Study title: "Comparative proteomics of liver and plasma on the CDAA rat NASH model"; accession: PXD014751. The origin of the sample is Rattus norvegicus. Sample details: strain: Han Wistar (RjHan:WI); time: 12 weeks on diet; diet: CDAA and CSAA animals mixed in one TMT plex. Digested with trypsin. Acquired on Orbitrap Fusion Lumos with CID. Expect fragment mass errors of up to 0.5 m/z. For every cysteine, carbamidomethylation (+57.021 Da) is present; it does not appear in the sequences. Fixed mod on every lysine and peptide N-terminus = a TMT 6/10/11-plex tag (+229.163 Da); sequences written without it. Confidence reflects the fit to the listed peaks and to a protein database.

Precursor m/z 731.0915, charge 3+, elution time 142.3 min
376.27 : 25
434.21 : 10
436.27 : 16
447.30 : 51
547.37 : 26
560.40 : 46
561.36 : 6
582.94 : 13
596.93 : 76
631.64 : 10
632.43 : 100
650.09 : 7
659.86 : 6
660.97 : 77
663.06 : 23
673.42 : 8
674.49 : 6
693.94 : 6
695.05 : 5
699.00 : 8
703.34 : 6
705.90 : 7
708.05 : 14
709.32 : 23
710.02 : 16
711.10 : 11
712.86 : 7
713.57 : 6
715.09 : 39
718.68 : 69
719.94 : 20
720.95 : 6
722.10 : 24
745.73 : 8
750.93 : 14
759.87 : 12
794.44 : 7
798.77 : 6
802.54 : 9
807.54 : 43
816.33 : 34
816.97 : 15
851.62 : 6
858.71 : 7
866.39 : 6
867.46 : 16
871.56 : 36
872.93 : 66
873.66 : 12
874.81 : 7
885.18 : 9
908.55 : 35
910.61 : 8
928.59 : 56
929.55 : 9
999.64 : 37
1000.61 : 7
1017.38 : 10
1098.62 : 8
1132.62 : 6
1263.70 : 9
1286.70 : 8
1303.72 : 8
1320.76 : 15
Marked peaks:
  376.27 y1+ +K
  447.30 y2+ +A
  560.40 y3+ +L
  673.42 y4+ +L
  871.56 y6+ +PT
  436.27 y6++
  928.59 y7+ +G
  999.64 y8+ +A
  1098.62 y9+ +V
  663.06 y11++ +PE
  867.46 b6+
  434.21 b6++
  547.37 b8++ +PE
  596.93 b9++ +V
  1263.70 b10+ +A
  1320.76 b11+ +G
  660.97 b11++
  709.32 b12++ +P
  759.87 b13++ +T
  816.33 b14++ +L
  872.93 b15++ +L
  908.55 b16++ +A
  910.61 y7-H2O+
  750.93 b13-H2O++
  632.43 b10++ or b4-H2O+
  929.55 y7+ isotope
  1000.61 y8+ isotope
Peptide candidates: {"IVHAGCPEVAGPTLLAK": "99%"}
Mods: only the fixed ones; Elemental formula: C93[13C]8H169N23[15N]2O26S; Calculated monoisotopic mass: 2190.2600 Da; Precursor mass error: -3.4 ppm; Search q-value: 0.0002; Source protein: trans-L-3-hydroxyproline dehydratase (L3hypdh, A6HC29)